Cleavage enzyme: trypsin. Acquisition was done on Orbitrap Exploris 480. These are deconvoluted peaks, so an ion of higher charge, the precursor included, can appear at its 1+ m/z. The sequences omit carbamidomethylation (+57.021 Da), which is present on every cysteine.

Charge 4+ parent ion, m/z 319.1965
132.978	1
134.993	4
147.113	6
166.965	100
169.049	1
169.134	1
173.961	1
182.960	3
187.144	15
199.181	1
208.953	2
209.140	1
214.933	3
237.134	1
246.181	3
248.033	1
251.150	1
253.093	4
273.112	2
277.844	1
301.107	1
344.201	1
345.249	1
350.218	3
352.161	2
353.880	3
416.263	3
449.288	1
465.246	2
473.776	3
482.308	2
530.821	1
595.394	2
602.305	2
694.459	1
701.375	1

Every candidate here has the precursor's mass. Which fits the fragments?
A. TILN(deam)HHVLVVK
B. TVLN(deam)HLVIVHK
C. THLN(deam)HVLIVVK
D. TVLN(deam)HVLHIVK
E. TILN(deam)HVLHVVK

Answer: E
b and y ions matched in the spectrum: 8 for A, 2 for B, 3 for C, 2 for D and 10 for E.

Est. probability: 0.98
Ion assignments: a2 at 187.144, y1 at 147.113, internal HVL at 350.218, y7++ at 416.263, y2 at 246.181, y8++ at 473.776, y9+++ at 353.880, y5 at 595.394, y4 at 482.308, internal LN(deam)HV at 465.246, internal N(deam)HV at 352.161, y3 at 345.249, y6 at 694.459, y7+++ at 277.844, internal VLHV at 449.288